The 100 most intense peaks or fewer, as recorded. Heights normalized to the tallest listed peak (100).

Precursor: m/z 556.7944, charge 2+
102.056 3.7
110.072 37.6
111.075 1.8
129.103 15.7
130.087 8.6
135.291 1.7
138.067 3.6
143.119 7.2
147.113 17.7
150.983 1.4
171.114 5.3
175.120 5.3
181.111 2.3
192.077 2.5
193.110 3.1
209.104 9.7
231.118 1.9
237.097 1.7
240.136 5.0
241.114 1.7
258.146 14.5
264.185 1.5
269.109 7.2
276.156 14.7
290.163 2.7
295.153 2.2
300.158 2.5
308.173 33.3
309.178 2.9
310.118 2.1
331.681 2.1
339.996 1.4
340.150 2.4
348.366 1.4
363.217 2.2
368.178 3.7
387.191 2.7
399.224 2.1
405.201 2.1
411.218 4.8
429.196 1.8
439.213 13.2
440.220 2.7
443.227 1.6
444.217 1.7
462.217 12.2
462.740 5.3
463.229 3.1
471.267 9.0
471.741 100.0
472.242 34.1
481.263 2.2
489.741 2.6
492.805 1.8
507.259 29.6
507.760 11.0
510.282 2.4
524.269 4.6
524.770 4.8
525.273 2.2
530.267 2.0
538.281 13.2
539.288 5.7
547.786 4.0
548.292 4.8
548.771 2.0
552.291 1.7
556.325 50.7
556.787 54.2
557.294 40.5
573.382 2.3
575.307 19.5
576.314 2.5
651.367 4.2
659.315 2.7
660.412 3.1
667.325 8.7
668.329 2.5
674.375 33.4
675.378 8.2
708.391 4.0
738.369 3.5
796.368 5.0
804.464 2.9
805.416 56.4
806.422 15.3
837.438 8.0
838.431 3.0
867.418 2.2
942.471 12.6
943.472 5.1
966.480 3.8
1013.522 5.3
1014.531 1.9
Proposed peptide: VAHMVLGEEK
Estimated probability: 99%
Elemental formula: C48H81N13O15S; Calculated monoisotopic mass: 1111.5696 Da; Explained intensity: 71%; Backbone bonds with an ion: 9 of 9; From protein: NAD/GMP synthase domain-containing protein (SAMN02745219_01425, A0A1M6FAM8); Observed mass: 1111.574 Da
Annotation:
y8 2+	471.74
y7	805.42
immonium H	110.07
y8 2+ isotope	472.24
y6	674.38
b3	308.17
y9 2+	507.26
y5	575.31
y1	147.11
y1-H2O	129.10
y7 isotope	806.42
y2	276.16
y2-H2O	258.15
b5	538.28
b4	439.21
y8	942.47
y4	462.22
y9 2+ isotope	507.76
int(AH)	209.10
y1-NH3	130.09
y6 isotope	675.38
b8	837.44
a2	143.12
int(HM)	269.11
b5 isotope	539.29
b2	171.11
y8-H2O 2+	462.74
y9	1013.52
y8 isotope	943.47
parent-H2O 2+ isotope	548.29
a4	411.22
b6	651.37
b7	708.39
parent-H2O 2+	547.79
b9	966.48
immonium E	102.06
int(HMV)	368.18
y8-NH3 2+	463.23
b3 isotope	309.18
b4 isotope	440.22
y3-H2O	387.19
b3-H2O	290.16
int(LGE)	300.16
y5 isotope	576.31
int(AH-CO)	181.11
int(HMVL)	481.26
int(VLGE)	399.22
y3	405.20
y9 isotope	1014.53
int(MV)	231.12
immonium H isotope	111.08
y4-H2O	444.22
int(HM-CO)	241.11

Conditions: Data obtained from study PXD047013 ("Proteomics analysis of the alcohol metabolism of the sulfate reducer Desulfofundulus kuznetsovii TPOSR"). Species sampled: Desulfofundulus sp. TPOSR. The digesting enzyme was trypsin. Fragmentation: HCD; instrument: Orbitrap Exploris 480.